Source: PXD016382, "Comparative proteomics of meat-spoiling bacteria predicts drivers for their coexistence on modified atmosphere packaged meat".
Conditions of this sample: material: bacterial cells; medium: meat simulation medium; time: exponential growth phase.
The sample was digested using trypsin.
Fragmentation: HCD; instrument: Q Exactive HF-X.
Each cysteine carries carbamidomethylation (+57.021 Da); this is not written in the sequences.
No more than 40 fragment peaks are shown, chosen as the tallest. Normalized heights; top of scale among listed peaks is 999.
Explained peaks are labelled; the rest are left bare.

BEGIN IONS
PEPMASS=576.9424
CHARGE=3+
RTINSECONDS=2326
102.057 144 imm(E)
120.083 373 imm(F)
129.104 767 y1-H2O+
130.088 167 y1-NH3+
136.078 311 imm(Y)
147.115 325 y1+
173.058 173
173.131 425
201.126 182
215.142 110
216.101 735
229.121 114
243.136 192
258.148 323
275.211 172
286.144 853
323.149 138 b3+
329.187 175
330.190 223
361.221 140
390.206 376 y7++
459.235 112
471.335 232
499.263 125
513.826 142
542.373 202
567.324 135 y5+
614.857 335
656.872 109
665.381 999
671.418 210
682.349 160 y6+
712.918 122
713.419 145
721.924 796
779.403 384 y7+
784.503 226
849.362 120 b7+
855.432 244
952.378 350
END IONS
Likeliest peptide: ANHFSYETPDSAYVK
Est. probability: 0.90
Other candidates: none in contention
Mass error: +15.2 ppm
Bond coverage: 6 of 14
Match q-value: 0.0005
Residues whose order the peaks leave open: A1-H3, F4-E7, S11-V14
Probable second peptide in the scan: DGLLTSDNKIEAPVKK (3+, m/z 576.67): b2+ 173.058, y2+ 275.211, b3+ 286.144, y4+ 471.335, y5+ 542.373, y6+ 671.418, y7+ 784.503